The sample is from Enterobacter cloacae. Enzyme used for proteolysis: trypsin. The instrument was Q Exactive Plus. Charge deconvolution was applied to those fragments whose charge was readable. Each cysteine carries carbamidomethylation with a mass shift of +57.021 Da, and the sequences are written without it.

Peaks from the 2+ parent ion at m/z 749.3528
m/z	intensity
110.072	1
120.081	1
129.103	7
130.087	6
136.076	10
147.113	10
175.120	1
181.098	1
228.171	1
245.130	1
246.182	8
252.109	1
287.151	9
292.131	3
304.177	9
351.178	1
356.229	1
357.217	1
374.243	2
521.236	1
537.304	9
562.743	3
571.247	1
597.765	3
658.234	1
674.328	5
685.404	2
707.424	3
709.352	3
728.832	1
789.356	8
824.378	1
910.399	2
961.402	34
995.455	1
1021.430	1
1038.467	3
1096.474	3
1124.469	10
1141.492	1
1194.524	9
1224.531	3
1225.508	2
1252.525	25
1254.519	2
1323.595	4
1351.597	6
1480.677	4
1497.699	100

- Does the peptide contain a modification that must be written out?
  No, none.

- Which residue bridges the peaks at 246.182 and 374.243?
  They sit 128.061 apart, and that matches glutamine (Q) (residue mass 128.059).

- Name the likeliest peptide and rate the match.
  FRPGTDDGDYQVK
Reliability: near certain

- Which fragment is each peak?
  [(120.081, "immonium F"), (129.103, "y1-H2O"), (130.087, "y1-NH3"), (136.076, "immonium Y"), (147.113, "y1"), (228.171, "y2-H2O"), (246.182, "y2"), (287.151, "b2-NH3"), (292.131, "int(YQ)"), (304.177, "b2"), (356.229, "y3-H2O"), (357.217, "y3-NH3"), (374.243, "y3"), (537.304, "y4"), (562.743, "b10^2+"), (597.765, "y11^2+"), (674.328, "b6"), (709.352, "y6"), (789.356, "b7"), (824.378, "y7"), (961.402, "b9"), (1096.474, "a10"), (1124.469, "b10"), (1194.524, "y11"), (1224.531, "a11"), (1252.525, "b11"), (1323.595, "a12"), (1351.597, "b12"), (1497.699, "precursor")]

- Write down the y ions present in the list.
  y1, y2, y3, y4, y6, y7 and y11.